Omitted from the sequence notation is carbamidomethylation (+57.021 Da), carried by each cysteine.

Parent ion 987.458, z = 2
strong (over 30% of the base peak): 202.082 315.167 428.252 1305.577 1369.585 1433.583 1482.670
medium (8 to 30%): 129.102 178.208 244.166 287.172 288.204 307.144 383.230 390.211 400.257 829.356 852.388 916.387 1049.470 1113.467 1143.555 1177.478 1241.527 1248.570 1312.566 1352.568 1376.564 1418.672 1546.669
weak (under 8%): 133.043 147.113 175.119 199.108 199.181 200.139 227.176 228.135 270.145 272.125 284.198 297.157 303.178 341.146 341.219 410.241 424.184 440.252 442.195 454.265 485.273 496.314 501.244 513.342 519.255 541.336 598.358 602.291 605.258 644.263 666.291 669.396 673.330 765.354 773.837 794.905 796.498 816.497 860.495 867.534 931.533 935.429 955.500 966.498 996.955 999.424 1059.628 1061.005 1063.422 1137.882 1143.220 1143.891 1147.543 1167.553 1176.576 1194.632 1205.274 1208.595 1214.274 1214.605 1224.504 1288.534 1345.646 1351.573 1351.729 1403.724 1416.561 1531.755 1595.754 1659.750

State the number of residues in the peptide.
The peptide has 18 residues.

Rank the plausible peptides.
SNILLGAQNM(ox)SYM(ox)ESGAR [near certain]

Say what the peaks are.
y1+ = 175.119 | IL-CO internal = 199.181 | NI-CO internal = 200.139 | b2+ = 202.082 | IL internal = 227.176 | NI internal = 228.135 | LLG internal = 284.198 | a3+ = 287.172 | b3-H2O+ = 297.157 | y3+ = 303.178 | b3+ = 315.167 | NIL internal = 341.219 | y4+ = 390.211 | a4+ = 400.257 | b4-H2O+ = 410.241 | b4+ = 428.252 | y5-H2O+ = 501.244 | a5+ = 513.342 | y5+ = 519.255 | b5+ = 541.336 | b6+ = 598.358 | y6-CH4SO+ = 602.291 | y11-H2O++ = 644.263 | y6+ = 666.291 | b7+ = 669.396 | y7-CH4SO+ = 765.354 | y14++ = 773.837 | y7+ = 829.356 | y8-CH4SO+ = 852.388 | y8+ = 916.387 | y17-NH3++ = 935.429 | y9-CH4SO+ = 999.424 | y9+ = 1063.422 | y10-CH4SO+ = 1113.467 | y11-CH4SO+ = 1241.527 | y12-CH4SO+ = 1312.566 | y13-CH4SO+ = 1369.585 | y12+ = 1376.564 | y13-NH3+ = 1416.561 | y13+ = 1433.583 | y14-CH4SO+ = 1482.670 | y14+ = 1546.669 | y15-CH4SO+ = 1595.754 | y15+ = 1659.750

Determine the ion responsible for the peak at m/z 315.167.
The peak at m/z 315.167 is the ion b3+, which here means the first 3 residues (SNI), charge 1+.

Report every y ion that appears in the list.
y1, y3, y4, y5, y6, y7, y8, y9, y12, y13, y14 and y15.